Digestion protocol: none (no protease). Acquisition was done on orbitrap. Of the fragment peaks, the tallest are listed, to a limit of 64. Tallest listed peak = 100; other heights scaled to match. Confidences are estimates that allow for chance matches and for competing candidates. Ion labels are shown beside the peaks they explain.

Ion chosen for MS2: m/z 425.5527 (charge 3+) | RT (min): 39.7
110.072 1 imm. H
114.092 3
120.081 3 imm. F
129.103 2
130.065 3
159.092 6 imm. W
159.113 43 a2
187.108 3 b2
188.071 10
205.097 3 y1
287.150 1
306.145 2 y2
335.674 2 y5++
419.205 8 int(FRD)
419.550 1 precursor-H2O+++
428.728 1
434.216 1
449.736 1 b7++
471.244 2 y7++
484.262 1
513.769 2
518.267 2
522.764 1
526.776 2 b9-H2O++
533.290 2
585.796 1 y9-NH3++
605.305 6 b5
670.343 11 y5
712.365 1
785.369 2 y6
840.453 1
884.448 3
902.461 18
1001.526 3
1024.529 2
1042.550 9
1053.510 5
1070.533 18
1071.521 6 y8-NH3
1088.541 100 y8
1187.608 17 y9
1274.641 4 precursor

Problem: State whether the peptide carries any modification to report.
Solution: No modification to report.

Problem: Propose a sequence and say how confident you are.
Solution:
  SVFRDHRATW [0.99]